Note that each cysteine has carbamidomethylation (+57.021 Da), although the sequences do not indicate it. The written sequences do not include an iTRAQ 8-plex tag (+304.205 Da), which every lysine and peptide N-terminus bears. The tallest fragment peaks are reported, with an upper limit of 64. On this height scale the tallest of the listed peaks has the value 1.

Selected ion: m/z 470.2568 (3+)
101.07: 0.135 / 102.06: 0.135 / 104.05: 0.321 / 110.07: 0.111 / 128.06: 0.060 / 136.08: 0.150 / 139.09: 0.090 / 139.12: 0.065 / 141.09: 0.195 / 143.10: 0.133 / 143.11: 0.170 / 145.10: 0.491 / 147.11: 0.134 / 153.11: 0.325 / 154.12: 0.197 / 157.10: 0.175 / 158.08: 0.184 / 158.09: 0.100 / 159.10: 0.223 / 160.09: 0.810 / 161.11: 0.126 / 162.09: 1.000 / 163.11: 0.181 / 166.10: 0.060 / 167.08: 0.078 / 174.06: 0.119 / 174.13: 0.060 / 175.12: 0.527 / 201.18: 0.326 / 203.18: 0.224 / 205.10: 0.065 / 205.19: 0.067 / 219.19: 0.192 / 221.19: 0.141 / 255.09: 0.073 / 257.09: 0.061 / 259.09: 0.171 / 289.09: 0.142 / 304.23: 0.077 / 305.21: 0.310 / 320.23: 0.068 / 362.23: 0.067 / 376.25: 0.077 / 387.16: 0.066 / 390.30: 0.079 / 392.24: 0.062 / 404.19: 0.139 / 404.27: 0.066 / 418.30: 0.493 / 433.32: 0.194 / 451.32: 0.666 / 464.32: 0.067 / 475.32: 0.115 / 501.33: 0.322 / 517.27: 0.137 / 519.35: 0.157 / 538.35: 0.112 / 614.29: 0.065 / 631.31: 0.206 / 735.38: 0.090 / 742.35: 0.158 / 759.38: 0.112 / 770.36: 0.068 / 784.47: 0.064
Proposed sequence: ITMQNLNDR
Assignment confidence: 0.65
Other contenders: LTMQNLNDR - 0.30
The sequence fits with Ile and with Leu.
Observed mass: 1407.749 Da
Fragment matches, assuming the first: 101.07 is Q immonium; 104.05 is M immonium; 158.09 is y1-NH3; 175.12 is y1; 305.21 is intact tag; 387.16 is y3-NH3; 390.30 is a1; 404.19 is y3; 418.30 is b1; 501.33 is b2-H2O; 517.27 is y4; 519.35 is b2; 614.29 is y5-NH3; 631.31 is y5; 742.35 is y6-NH3; 759.38 is y6

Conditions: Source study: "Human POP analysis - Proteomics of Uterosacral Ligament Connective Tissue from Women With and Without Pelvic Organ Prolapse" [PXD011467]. Taxon: Homo sapiens. Sample details: material: uterosacral ligament connective tissue. The proteins had been digested by trypsin. The peptides were measured on Q Exactive.